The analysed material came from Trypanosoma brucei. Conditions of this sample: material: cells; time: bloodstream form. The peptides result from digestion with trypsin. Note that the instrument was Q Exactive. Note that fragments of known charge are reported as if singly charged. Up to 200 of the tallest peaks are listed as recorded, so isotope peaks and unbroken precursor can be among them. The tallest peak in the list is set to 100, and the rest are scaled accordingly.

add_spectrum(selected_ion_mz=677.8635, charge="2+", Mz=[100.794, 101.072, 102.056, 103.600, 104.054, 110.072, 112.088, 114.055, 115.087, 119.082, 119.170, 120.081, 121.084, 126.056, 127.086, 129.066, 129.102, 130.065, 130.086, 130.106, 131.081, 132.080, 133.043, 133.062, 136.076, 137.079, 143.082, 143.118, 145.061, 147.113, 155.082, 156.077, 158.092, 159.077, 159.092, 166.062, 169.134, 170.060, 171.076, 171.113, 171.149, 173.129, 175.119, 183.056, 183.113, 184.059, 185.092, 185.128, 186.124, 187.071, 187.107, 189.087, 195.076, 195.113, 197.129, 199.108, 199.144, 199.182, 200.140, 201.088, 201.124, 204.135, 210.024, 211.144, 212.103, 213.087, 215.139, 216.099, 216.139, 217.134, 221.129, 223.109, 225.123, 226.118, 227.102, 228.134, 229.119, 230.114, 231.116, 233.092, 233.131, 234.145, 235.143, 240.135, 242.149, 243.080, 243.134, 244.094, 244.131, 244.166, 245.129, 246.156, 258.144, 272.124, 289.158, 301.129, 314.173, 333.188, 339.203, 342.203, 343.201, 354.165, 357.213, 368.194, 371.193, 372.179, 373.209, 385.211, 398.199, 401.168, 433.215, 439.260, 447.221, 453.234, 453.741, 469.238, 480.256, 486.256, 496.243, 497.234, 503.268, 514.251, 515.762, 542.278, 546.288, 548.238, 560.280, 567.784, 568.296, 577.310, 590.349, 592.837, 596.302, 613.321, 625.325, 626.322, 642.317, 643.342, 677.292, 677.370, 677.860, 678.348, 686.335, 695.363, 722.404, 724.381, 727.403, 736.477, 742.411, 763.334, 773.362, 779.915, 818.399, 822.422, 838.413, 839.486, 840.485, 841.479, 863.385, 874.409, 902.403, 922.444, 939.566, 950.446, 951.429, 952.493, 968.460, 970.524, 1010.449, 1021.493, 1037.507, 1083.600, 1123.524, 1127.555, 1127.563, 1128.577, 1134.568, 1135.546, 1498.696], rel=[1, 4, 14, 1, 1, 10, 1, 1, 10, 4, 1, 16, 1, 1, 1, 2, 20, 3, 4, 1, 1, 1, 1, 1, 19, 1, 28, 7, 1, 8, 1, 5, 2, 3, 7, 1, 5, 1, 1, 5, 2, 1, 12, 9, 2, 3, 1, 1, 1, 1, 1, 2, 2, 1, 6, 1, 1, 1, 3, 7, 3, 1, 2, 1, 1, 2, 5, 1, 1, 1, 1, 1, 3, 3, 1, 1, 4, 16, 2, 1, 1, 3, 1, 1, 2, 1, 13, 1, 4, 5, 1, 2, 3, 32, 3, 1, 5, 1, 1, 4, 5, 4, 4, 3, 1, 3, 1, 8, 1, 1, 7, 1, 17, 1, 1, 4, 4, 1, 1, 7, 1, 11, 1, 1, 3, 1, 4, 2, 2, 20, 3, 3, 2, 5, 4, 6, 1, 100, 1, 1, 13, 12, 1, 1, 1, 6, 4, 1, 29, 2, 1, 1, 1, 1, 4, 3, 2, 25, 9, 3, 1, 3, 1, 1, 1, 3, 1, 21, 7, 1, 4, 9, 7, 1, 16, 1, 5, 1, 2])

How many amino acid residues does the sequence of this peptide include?
Residues: 13.

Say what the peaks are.
mz,ion
102.056,imm(E)
115.087,a2+
129.102,y1-H2O+
130.086,y1-NH3+
130.106,y1-H2O+ isotope
143.082,b2+
147.113,y1+
169.134,VP-CO internal
171.149,VV-CO internal
197.129,VP internal
199.144,VV internal
201.088,AE internal
201.124,EV-CO internal
215.139,EL-CO internal
216.099,NE-CO internal
225.123,EL-H2O internal
229.119,EV internal
243.134,EL internal
244.094,NE internal
244.131,a3+
258.144,y2-H2O+
272.124,b3+
314.173,AEL internal
342.203,LEV internal
354.165,ELE-H2O internal
357.213,a4+
368.194,PVGN internal
372.179,ELE internal
385.211,b4+
447.221,y4+
486.256,a5+
496.243,b5-H2O+
497.234,PVGNE internal
514.251,b5+
546.288,y5+
613.321,b6+
625.325,y6-H2O+
643.342,y6+
677.860,p++
742.411,y7+
841.479,y8+
970.524,y9+
1083.600,y10+

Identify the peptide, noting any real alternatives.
{"AAELEVVPVGNEK": "99%"}

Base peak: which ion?
m/z 643.342 = y6+; the last 6 residues (PVGNEK), charge 1+.

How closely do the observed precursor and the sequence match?
Since the calculated m/z is 677.8643, the error works out to -1.1 ppm.

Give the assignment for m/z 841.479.
m/z 841.479 is y8+: the last 8 residues (VVPVGNEK), charge 1+.

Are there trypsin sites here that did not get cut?
None.